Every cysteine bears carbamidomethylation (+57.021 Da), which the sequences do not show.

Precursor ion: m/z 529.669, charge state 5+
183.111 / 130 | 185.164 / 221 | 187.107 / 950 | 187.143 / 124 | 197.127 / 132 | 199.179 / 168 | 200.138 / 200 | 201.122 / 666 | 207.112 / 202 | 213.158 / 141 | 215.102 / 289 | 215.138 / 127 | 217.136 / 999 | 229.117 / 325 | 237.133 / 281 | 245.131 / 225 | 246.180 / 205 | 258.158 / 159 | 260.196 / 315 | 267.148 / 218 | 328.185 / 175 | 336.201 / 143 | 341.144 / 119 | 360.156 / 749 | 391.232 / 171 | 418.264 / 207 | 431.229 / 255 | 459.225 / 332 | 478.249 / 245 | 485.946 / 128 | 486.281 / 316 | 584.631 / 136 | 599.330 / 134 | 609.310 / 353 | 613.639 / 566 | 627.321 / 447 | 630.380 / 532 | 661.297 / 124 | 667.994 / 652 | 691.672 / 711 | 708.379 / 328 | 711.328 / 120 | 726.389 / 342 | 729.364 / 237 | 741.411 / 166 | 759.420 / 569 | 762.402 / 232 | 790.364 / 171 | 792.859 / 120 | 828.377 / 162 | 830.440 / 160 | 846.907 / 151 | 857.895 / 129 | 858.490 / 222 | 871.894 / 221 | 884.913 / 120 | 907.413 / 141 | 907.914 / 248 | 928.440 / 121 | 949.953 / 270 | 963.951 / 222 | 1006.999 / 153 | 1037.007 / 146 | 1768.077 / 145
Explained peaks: [(260.196, "y2"), (418.264, "y4"), (267.148, "y5^2+"), (478.249, "y8^2+"), (584.631, "y14^3+"), (613.639, "y15^3+"), (667.994, "y16^3+"), (1037.007, "y17^2+"), (691.672, "y17^3+"), (729.364, "y18^3+"), (245.131, "b2"), (360.156, "b3"), (459.225, "b4"), (201.122, "y4-17^2+"), (609.310, "b10-18^2+"), (217.136, "a2"), (431.229, "a4"), (185.164, "int(VI-28)"), (187.107, "int(DV-28)"), (197.127, "int(VP)"), (213.158, "int(VI)"), (215.102, "int(DV)"), (229.117, "int(ID)"), (328.185, "int(IDV)")]
Possible peptides:
1) MIDVIAYSWRVPEEERHDSALK | almost certain, 99%
Modified residues: none
Formula: C117H182N32O36S
Protein match: Glutathione S-transferase rho (LOC115579343, A0A671U158)
Position in protein: 184-205
Neutral mass: 2643.309 Da
Residues the ladder does not order: M1-I2, W9-E14, E15-H17, S19-A20, L21-K22

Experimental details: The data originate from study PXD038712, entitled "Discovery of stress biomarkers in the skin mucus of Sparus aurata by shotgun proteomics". Source organism: Sparus aurata. Conditions of this sample: material: skin mucus; treatment: hypoxia. The proteins had been digested by trypsin. Analysis was carried out on Q Exactive.